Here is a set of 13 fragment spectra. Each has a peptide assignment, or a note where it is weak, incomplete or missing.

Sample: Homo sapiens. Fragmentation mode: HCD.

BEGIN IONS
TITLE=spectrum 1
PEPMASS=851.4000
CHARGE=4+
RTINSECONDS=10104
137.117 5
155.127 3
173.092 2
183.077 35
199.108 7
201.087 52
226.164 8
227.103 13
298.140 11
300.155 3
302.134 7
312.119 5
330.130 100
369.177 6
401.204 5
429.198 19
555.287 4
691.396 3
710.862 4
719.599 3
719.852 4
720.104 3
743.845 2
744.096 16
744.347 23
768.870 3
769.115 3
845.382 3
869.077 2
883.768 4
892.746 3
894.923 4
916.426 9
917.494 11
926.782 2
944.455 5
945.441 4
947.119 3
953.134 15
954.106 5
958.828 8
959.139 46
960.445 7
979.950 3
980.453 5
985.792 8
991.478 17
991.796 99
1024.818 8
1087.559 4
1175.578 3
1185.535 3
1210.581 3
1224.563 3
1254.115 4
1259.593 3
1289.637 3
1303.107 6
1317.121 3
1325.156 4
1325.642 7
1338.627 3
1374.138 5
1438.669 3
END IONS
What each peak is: 917.494 is y8 | 201.087 is b2 +[+42.0106]-SA | 330.130 is b3 +E | 429.198 is b4 +V | 183.077 is b2-H2O | 312.119 is b3-H2O | 173.092 is a2 | 302.134 is a3 | 401.204 is a4 | 298.140 is int. PEA | 300.155 is int. AEV | 369.177 is int. PEAA
Candidate peptides: {"[+42.0106]-SAEVPEAASAEEQKEMEDKVTSPEKAEEAKL": "60%"}

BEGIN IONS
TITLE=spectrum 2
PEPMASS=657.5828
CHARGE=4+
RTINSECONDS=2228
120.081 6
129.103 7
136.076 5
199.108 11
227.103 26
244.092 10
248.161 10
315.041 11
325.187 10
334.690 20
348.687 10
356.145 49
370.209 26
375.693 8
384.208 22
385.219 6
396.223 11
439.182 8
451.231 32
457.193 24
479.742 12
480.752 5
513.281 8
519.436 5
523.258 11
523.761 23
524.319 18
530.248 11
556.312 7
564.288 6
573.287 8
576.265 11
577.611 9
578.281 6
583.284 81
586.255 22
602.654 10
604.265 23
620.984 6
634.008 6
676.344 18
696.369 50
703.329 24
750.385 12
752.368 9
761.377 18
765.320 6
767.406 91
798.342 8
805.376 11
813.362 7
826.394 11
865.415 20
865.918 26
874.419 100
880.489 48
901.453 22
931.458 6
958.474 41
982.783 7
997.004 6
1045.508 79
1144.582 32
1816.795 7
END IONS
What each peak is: 248.161 is y2 +TK | 385.219 is y3 +H | 513.281 is y4 +Q | 676.344 is y5 +Y | 901.453 is y7 +PQ | 451.231 is y7(2+) | 958.474 is y8 +G | 479.742 is y8(2+) | 1045.508 is y9 +S | 523.258 is y9(2+) | 1144.582 is y10 +V | 761.377 is y13(2+) +ETF | 874.419 is y15(2+) +PE | 620.984 is y16(3+) +L | 244.092 is b2 +NE | 583.284 is b5 +KPN | 696.369 is b6 +L | 348.687 is b6(2+) | 767.406 is b7 +A | 384.208 is b7(2+) | 880.489 is b8 +L | 129.103 is y1-H2O | 752.368 is y13-H2O(2+) | 865.415 is y15-H2O(2+) | 750.385 is b7-NH3 | 375.693 is b7-NH3(2+) | 199.108 is int. PE-CO | 227.103 is int. PE | 325.187 is int. PNL | 356.145 is int. PEE | 396.223 is int. PNLA | 457.193 is int. PEET | 604.265 is int. PEETF | 703.329 is int. PEETFV | 120.081 is F immonium | 136.076 is Y immonium | 865.918 is y15-H2O(2+)+i
Candidate peptides: {"NEKPNLALPEETFVSGPQYQHTK": "99%"}

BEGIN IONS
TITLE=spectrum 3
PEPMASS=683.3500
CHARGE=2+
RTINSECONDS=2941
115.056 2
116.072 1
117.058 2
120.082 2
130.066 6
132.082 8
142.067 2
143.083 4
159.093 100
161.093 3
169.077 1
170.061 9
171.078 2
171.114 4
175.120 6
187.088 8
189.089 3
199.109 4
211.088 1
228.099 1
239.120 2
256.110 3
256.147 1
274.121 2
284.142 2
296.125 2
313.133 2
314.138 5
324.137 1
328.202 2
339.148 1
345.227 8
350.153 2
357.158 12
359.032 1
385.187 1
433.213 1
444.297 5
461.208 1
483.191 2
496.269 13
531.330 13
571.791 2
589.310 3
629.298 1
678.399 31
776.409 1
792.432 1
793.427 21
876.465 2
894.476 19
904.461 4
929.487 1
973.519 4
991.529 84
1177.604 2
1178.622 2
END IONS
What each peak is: 175.120 is y1 +R | 345.227 is y3 +GI | 444.297 is y4 +V | 531.330 is y5 +S | 678.399 is y6 +F | 793.427 is y7 +N[+0.9840] | 894.476 is y8 +T | 991.529 is y9 +P | 496.269 is y9(2+) | 1177.604 is y10 +W | 589.310 is y10(2+) | 189.089 is b2 +TS | 328.202 is y3-NH3 | 876.465 is y8-H2O | 973.519 is y9-H2O | 171.078 is b2-H2O | 357.158 is b3-H2O | 161.093 is a2 | 171.114 is int. GI | 199.109 is int. PT | 256.110 is int. SW-H2O | 256.147 is int. WP-CO | 274.121 is int. SW | 284.142 is int. WP | 296.125 is int. PTN[+0.9840]-H2O | 314.138 is int. PTN[+0.9840] | 385.187 is int. WPT | 461.208 is int. PTN[+0.9840]F | 120.082 is F immonium | 159.093 is W immonium
Candidate peptides: {"TSWPTN[+0.9840]FSVGIR": "99%"}

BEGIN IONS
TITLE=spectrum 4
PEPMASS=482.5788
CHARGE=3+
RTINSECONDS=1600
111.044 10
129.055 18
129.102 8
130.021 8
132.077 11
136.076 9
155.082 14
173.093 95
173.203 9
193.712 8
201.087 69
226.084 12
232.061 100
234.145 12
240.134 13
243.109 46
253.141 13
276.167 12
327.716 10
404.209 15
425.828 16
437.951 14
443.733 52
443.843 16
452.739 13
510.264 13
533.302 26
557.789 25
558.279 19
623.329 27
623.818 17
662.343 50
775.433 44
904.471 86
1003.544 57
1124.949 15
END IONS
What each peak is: 276.167 is y2 +TR | 533.302 is y4 +EK | 662.343 is y5 +E | 775.433 is y6 +L | 904.471 is y7 +E | 452.739 is y7(2+) | 1003.544 is y8 +V | 623.329 is y10(2+) +NQ | 201.087 is b2 +AE | 443.733 is y7-H2O(2+) | 557.789 is y9-NH3(2+) | 173.093 is a2 | 243.109 is int. NQ
Candidate peptides: {"AENQVELEEKTR": "99%"}

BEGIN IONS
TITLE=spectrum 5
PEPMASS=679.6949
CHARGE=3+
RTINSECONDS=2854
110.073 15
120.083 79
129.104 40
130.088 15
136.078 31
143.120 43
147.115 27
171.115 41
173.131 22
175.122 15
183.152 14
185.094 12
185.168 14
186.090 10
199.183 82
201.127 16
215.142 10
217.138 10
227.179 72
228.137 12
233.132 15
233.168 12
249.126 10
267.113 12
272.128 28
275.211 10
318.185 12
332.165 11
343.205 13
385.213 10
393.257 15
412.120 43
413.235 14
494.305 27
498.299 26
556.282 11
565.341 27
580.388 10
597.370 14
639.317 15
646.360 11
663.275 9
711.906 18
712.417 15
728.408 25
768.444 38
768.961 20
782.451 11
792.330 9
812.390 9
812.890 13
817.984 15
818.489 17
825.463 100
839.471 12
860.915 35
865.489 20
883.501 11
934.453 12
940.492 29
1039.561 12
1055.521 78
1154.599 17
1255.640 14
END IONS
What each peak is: 147.115 is y1 +K | 393.257 is y3 +FV | 494.305 is y4 +T | 565.341 is y5 +A | 728.408 is y6 +Y | 825.463 is y7 +P | 413.235 is y7(2+) | 940.492 is y8 +D | 1055.521 is y9 +D | 1154.599 is y10 +V | 1255.640 is y11 +T | 227.179 is b2 +IL | 498.299 is b5 +VGD | 597.370 is b6 +V | 782.451 is b8 +GQ | 883.501 is b9 +T | 129.104 is y1-H2O | 130.088 is y1-NH3 | 865.489 is b9-H2O | 199.183 is a2 | 173.131 is int. TV-CO | 186.090 is int. GQ | 201.127 is int. TV | 249.126 is int. TF | 272.128 is int. VGD | 332.165 is int. PYA | 385.213 is int. LVGD | 120.083 is F immonium | 136.078 is Y immonium
Candidate peptides: {"ILVGDVGQTVDDPYATFVK": "99%"}

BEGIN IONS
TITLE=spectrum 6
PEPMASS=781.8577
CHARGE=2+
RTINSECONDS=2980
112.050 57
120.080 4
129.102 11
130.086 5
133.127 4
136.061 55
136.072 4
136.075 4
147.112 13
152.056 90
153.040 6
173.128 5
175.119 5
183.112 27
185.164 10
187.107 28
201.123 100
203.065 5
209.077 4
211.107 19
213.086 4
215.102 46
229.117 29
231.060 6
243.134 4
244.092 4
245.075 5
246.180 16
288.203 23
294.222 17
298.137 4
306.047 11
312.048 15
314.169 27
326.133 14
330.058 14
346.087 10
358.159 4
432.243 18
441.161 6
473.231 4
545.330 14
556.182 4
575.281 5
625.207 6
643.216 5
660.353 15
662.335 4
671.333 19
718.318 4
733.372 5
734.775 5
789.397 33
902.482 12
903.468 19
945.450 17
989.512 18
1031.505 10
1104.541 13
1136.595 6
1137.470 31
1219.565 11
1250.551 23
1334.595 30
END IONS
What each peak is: 147.112 is y1 +K | 246.180 is y2 +V | 432.243 is y4 +GE | 545.330 is y5 +L | 660.353 is y6 +D | 789.397 is y7 +E | 902.482 is y8 +I | 989.512 is y9 +S | 1104.541 is y10 +D | 1219.565 is y11 +D | 1334.595 is y12 +D | 229.117 is b2 +EV | 129.102 is y1-H2O | 130.086 is y1-NH3 | 211.107 is b2-H2O | 326.133 is b3-H2O | 441.161 is b4-H2O | 556.182 is b5-H2O | 643.216 is b6-H2O | 201.123 is a2 | 346.087 is int. DDD | 358.159 is int. IED
Candidate peptides: {"EVDDDSIEDLGEVK": "99%"}

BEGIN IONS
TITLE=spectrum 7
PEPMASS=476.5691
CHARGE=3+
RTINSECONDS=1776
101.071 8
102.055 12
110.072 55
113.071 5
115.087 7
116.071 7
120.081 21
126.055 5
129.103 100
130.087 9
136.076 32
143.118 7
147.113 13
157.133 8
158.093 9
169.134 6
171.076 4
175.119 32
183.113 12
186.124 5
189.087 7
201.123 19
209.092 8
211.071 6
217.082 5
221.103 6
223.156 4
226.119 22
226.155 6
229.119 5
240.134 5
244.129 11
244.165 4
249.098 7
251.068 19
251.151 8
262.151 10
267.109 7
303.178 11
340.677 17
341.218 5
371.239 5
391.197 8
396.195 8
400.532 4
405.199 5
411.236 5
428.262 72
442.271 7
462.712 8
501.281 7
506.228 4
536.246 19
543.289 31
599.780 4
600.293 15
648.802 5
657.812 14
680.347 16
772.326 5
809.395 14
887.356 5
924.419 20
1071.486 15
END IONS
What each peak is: 175.119 is y1 +R | 371.239 is y3 +PV | 186.124 is y3(2+) | 428.262 is y4 +G | 543.289 is y5 +D | 680.347 is y6 +H | 340.677 is y6(2+) | 809.395 is y7 +E | 405.199 is y7(2+) | 924.419 is y8 +D | 462.712 is y8(2+) | 1071.486 is y9 +F | 536.246 is y9(2+) | 600.293 is y10(2+) +K | 400.532 is y10(3+) | 657.812 is y11(2+) +D | 229.119 is b2 +ID | 158.093 is y1-NH3 | 411.236 is y4-NH3 | 396.195 is y7-H2O(2+) | 648.802 is y11-H2O(2+) | 244.129 is b4-NH3(2+) | 201.123 is a2 | 249.098 is int. EH-H2O | 267.109 is int. EH | 391.197 is int. DKF | 506.228 is int. DKFD | 102.055 is E immonium | 110.072 is H immonium | 120.081 is F immonium
Candidate peptides: {"IDKFDEHDGPVR": "99%"}

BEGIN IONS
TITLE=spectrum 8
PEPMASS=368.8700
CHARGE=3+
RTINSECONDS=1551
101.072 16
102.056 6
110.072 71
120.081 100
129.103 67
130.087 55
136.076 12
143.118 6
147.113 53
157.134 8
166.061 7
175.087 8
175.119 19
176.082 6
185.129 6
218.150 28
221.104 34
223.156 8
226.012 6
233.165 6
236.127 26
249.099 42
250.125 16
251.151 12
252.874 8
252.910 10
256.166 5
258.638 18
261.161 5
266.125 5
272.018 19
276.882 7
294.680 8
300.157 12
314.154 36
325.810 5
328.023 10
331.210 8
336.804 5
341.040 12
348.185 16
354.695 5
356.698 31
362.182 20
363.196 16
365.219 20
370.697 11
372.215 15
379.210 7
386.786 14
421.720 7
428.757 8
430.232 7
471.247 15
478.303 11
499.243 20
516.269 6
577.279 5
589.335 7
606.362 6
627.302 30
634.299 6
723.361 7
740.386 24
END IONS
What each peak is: 147.113 is y1 +K | 218.150 is y2 +A | 365.219 is y3 +F | 478.303 is y4 +L | 606.362 is y5 +Q | 372.215 is y6(2+) +H | 428.757 is y7(2+) +L | 249.099 is b2 +[-17.0265]-QH | 362.182 is b3 +L | 499.243 is b4 +H | 250.125 is b4(2+) | 627.302 is b5 +Q | 314.154 is b5(2+) | 740.386 is b6 +L | 370.697 is b6(2+) | 129.103 is y1-H2O | 130.087 is y1-NH3 | 589.335 is y5-NH3 | 723.361 is b6-NH3 | 221.104 is a2 | 471.247 is a4 | 363.196 is precursor-NH3(3+) | 223.156 is int. HL-CO | 233.165 is int. LF-CO | 251.151 is int. HL | 261.161 is int. LF | 266.125 is int. HQ | 379.210 is int. LHQ | 516.269 is int. HLHQ | 101.072 is Q immonium | 110.072 is H immonium | 120.081 is F immonium
Candidate peptides: {"[-17.0265]-QHLHQLFAK": "99%"}

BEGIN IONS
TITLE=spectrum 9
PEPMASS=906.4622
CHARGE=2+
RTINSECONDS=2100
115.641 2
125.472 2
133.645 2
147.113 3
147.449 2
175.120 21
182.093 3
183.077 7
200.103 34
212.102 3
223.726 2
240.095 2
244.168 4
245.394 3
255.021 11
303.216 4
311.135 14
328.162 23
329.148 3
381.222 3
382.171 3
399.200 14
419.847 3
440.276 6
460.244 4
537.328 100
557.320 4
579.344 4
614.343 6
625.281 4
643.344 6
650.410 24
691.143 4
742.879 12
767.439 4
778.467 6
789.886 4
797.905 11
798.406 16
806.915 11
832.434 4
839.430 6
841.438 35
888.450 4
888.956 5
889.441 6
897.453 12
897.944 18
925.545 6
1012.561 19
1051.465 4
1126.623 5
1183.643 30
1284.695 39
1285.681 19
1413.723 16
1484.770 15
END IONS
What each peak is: 175.120 is y1 +R | 303.216 is y2 +K | 440.276 is y3 +H | 537.328 is y4 +P | 650.410 is y5 +L | 778.467 is y6 +Q | 925.545 is y7 +F | 1012.561 is y8 +S | 1126.623 is y9 +N | 1183.643 is y10 +G | 1284.695 is y11 +T | 1413.723 is y12 +E | 1484.770 is y13 +A | 742.879 is y13(2+) | 806.915 is y14(2+) +Q | 200.103 is b2 +AQ | 328.162 is b3 +Q | 399.200 is b4 +A | 797.905 is y14-H2O(2+) | 798.406 is y14-NH3(2+) | 182.093 is b2-H2O | 183.077 is b2-NH3 | 311.135 is b3-NH3 | 382.171 is b4-NH3 | 897.453 is precursor-H2O(2+) | 897.944 is precursor-NH3(2+) | 329.148 is int. QAE
Candidate peptides: {"AQQAETGNSFQLPHKR": "99%"}

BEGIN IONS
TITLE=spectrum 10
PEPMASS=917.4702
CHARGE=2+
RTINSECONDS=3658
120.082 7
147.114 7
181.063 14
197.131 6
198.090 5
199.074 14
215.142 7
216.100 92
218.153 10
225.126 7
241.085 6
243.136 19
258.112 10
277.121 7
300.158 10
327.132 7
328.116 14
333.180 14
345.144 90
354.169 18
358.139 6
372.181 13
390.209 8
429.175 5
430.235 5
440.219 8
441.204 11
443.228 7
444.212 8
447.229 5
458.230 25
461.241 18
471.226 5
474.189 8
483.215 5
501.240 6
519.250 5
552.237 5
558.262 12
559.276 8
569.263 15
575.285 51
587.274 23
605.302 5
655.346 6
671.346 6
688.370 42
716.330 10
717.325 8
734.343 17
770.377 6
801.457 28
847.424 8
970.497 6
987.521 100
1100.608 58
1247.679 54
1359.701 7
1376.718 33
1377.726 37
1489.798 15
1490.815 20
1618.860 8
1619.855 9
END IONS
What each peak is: 147.114 is y1 +K | 218.153 is y2 +A | 333.180 is y3 +D | 461.241 is y4 +Q | 575.285 is y5 +N | 688.370 is y6 +L | 801.457 is y7 +I | 987.521 is y9 +AD | 1100.608 is y10 +I | 1247.679 is y11 +F | 1376.718 is y12 +E | 1489.798 is y13 +L | 1618.860 is y14 +E | 216.100 is b2 +SQ | 345.144 is b3 +E | 458.230 is b4 +L | 587.274 is b5 +E | 734.343 is b6 +F | 847.424 is b7 +I | 443.228 is y4-H2O | 444.212 is y4-NH3 | 558.262 is y5-NH3 | 671.346 is y6-NH3 | 970.497 is y9-NH3 | 1359.701 is y12-NH3 | 198.090 is b2-H2O | 199.074 is b2-NH3 | 327.132 is b3-H2O | 328.116 is b3-NH3 | 440.219 is b4-H2O | 441.204 is b4-NH3 | 569.263 is b5-H2O | 716.330 is b6-H2O | 430.235 is a4 | 559.276 is a5 | 215.142 is int. EL-CO | 225.126 is int. EL-H2O | 243.136 is int. EL | 258.112 is int. QE | 277.121 is int. EF | 300.158 is int. IAD | 354.169 is int. ELE-H2O | 358.139 is int. NQD | 372.181 is int. ELE | 390.209 is int. LEF | 429.175 is int. NQDA | 447.229 is int. FIAD | 471.226 is int. LNQD | 519.250 is int. ELEF | 120.082 is F immonium | 1377.726 is y12+i | 1490.815 is y13+i | 1619.855 is y14+i
Candidate peptides: {"SQELEFIADILNQDAK": "99%"}

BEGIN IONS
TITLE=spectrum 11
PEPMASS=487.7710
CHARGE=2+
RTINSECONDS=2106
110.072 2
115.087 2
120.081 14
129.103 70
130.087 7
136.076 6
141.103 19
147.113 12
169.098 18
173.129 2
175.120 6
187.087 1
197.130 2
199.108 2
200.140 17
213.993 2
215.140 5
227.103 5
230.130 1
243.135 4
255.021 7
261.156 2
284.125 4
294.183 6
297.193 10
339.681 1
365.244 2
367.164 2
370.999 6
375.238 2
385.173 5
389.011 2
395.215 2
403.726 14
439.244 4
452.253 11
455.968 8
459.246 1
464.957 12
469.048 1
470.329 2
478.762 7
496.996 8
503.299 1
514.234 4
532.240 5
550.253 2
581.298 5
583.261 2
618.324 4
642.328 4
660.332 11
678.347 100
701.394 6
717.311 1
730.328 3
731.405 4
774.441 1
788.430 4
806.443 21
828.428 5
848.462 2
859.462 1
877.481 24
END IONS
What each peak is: 147.113 is y1 +K | 294.183 is y2 +F | 452.253 is y4 +GT | 581.298 is y5 +E | 678.347 is y6 +P | 339.681 is y6(2+) | 806.443 is y7 +K | 403.726 is y7(2+) | 877.481 is y8 +A | 439.244 is y8(2+) | 169.098 is b2 +PA | 297.193 is b3 +K | 828.428 is b8 | 129.103 is y1-H2O | 130.087 is y1-NH3 | 660.332 is y6-H2O | 788.430 is y7-H2O | 395.215 is y7-NH3(2+) | 141.103 is a2 | 478.762 is precursor-H2O(2+) | 199.108 is int. PE-CO | 200.140 is int. AK | 227.103 is int. PE | 284.125 is int. PEG | 385.173 is int. PEGT | 532.240 is int. PEGTF | 120.081 is F immonium
Candidate peptides: {"PAKPEGTFK": "99%"}

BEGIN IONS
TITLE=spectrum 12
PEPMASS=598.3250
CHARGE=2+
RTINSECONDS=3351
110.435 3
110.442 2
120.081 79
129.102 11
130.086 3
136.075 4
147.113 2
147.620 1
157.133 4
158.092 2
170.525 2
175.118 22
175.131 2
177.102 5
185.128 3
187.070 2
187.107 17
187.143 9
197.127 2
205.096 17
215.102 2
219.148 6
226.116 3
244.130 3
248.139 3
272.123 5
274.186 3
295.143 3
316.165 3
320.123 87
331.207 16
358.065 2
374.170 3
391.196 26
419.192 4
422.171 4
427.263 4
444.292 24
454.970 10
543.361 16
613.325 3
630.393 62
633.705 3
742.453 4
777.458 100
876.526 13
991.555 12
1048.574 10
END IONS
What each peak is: 175.118 is y1 +R | 274.186 is y2 +V | 331.207 is y3 +G | 444.292 is y4 +I | 543.361 is y5 +V | 630.393 is y6 +S | 777.458 is y7 +F | 876.526 is y8 +V | 991.555 is y9 +D | 1048.574 is y10 +G | 205.096 is b2 +FG | 320.123 is b3 +D | 419.192 is b4 +V | 158.092 is y1-NH3 | 427.263 is y4-NH3 | 177.102 is a2 | 391.196 is a4 | 187.107 is int. SV | 215.102 is int. DV | 272.123 is int. GDV | 120.081 is F immonium
Candidate peptides: {"FGDVFSVIGVR": "99%"}

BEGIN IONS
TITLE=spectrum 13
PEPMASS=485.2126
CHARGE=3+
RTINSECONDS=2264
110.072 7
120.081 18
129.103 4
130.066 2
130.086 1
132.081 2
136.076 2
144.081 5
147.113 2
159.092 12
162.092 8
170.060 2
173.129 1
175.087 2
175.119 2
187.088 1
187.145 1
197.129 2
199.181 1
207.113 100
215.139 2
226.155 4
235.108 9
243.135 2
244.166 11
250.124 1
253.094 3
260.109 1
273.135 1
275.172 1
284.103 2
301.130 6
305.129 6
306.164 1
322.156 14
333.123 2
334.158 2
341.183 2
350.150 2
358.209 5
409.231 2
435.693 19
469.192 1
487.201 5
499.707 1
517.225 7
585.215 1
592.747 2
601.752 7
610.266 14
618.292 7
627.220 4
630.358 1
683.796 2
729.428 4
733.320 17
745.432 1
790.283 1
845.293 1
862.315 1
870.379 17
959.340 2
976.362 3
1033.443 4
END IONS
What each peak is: 147.113 is y1 +K | 244.166 is y2 +P | 358.209 is y3 +N | 618.292 is y5 +ME | 733.320 is y6 +D | 870.379 is y7 +H | 435.693 is y7(2+) | 1033.443 is y8 +Y | 517.225 is y8(2+) | 610.266 is y9(2+) +W | 683.796 is y10(2+) +F | 235.108 is b2 +SF | 129.103 is y1-H2O | 130.086 is y1-NH3 | 226.155 is y2-H2O | 341.183 is y3-NH3 | 601.752 is y9-NH3(2+) | 207.113 is a2 | 253.094 is int. HD | 273.135 is int. YH-CO | 301.130 is int. YH | 322.156 is int. WY-CO | 334.158 is int. FW | 350.150 is int. WY | 110.072 is H immonium | 120.081 is F immonium | 136.076 is Y immonium | 159.092 is W immonium
Candidate peptides: {"SFWYHDMENPK": "99%"}